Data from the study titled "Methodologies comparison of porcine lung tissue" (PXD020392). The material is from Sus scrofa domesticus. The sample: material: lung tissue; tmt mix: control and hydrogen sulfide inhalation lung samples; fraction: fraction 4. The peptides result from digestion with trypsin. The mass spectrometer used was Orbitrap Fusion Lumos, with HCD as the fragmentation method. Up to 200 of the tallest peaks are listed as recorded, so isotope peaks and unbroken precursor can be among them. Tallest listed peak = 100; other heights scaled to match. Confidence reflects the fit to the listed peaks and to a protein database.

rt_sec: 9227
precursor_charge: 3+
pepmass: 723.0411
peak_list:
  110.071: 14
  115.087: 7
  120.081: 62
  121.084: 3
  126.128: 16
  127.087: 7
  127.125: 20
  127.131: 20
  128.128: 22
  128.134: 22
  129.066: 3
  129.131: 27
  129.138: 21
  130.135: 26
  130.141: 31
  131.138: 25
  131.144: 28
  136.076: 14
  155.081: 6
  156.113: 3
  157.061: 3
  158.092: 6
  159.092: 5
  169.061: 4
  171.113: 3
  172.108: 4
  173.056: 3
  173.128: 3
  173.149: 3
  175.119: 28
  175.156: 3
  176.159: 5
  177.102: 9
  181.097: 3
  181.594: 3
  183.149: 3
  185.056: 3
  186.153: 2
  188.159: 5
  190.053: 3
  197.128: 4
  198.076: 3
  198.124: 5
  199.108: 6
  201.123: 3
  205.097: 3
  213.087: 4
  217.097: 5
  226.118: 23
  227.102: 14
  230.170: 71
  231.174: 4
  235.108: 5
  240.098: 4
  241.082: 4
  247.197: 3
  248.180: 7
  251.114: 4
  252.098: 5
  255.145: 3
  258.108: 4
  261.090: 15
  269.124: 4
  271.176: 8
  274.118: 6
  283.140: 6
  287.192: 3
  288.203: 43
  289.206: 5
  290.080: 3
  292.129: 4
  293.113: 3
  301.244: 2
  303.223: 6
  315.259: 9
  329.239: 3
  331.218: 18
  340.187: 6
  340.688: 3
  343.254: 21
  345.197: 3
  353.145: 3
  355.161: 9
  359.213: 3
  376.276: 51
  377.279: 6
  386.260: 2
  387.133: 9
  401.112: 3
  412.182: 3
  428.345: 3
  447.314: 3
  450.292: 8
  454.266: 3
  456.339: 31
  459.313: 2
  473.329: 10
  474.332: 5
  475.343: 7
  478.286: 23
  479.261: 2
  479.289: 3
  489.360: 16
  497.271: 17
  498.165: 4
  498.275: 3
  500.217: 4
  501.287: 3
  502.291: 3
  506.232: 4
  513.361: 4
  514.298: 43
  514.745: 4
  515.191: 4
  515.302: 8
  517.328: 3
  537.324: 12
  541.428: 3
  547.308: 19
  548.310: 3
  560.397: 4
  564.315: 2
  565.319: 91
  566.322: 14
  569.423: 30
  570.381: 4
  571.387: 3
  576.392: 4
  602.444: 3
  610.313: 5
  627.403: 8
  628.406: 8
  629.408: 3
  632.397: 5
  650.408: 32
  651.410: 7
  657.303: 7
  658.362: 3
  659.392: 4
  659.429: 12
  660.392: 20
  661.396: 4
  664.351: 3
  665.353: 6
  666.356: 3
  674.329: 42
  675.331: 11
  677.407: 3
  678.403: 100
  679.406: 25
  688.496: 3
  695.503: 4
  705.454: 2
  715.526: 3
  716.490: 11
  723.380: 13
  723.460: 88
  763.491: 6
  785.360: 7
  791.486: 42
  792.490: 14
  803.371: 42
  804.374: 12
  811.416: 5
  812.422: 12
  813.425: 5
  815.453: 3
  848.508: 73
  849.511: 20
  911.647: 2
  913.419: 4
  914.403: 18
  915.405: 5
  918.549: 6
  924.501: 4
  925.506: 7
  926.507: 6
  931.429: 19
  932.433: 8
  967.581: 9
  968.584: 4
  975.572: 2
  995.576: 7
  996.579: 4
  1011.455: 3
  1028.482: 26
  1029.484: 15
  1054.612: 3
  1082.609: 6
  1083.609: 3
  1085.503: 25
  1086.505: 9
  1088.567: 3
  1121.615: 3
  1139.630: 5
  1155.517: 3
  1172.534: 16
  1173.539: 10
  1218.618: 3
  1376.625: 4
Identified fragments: 175.12 = y1, 288.20 = y2, 514.30 = y4, 674.33 = y5, 803.37 = y6, 931.43 = y7, 1028.48 = y8, 514.75 = y8^2, 1085.50 = y9, 1172.53 = y10, 1376.63 = y12, 331.22 = b1, 478.29 = b2, 565.32 = b3, 678.40 = b4, 791.49 = b5, 848.51 = b6, 995.58 = b7, 1082.61 = b8, 1139.63 = b9, 158.09 = y1-17, 271.18 = y2-17, 497.27 = y4-17, 657.30 = y5-17, 785.36 = y6-18, 913.42 = y7-18, 914.40 = y7-17, 1011.46 = y8-17, 506.23 = y8-17^2, 1155.52 = y10-17, 547.31 = b3-18, 660.39 = b4-18, 1121.62 = b9-18, 303.22 = a1, 450.29 = a2, 537.32 = a3, 650.41 = a4, 763.49 = a5, 967.58 = a7, 1054.61 = a8, 127.09 = internal GP-28, 155.08 = internal GP, 171.11 = internal LG, 173.13 = internal SL-28, 177.10 = internal GF-28, 198.12 = internal PQ-28, 199.11 = internal PE-28, 201.12 = internal SL, 205.10 = internal GF, 217.10 = internal FS-18, 226.12 = internal PQ, 227.10 = internal PE, 235.11 = internal FS, 240.10 = internal QE-18, 258.11 = internal QE, 274.12 = internal GFS-18, 283.14 = internal GPQ, 290.08 = internal EC[Carbamidomethyl], 292.13 = internal GFS, 340.19 = internal PEL, 355.16 = internal PQE, 387.13 = internal EC[Carbamidomethyl]P, 412.18 = internal GPQE, 500.22 = internal C[Carbamidomethyl]PEL, 515.19 = internal PQEC[Carbamidomethyl], 120.08 = immonium F, 230.17 = whole tag, 126.13 = tag reporter, 127.13 = tag reporter, 127.13 = tag reporter, 128.13 = tag reporter, 128.13 = tag reporter, 129.13 = tag reporter, 129.14 = tag reporter, 130.14 = tag reporter, 130.14 = tag reporter, 131.14 = tag reporter, 131.14 = tag reporter, 121.08 = immonium F 13C, 231.17 = whole tag 13C, 289.21 = y2 13C, 479.29 = b2 13C, 498.28 = y4-17 13C, 515.30 = y4 13C, 548.31 = b3-18 13C, 566.32 = b3 13C, 651.41 = a4 13C, 661.40 = b4-18 13C, 675.33 = y5 13C, 679.41 = b4 13C, 792.49 = b5 13C, 804.37 = y6 13C, 849.51 = b6 13C, 915.41 = y7-17 13C, 932.43 = y7 13C, 968.58 = a7 13C, 996.58 = b7 13C, 1029.48 = y8 13C, 1083.61 = b8 13C, 1086.51 = y9 13C, 1173.54 = y10 13C
Candidate: [TMT6plex]-TFSLLGFSGPQEC[Carbamidomethyl]PELR - 99%
Precursor error: +1.5 ppm; Share of listed intensity explained: 71%; Residues the ladder does not order: P14-E15
Another precursor seems to contribute: [TMT6plex]-DGVYFLYEALHGPPK[TMT6plex], 3+, precursor 722.07. Ions: 376.28 = y1, 473.33 = y2, 501.29 = b3, 570.38 = y3, 627.40 = y4, 664.35 = b4, 811.42 = b5, 924.50 = b6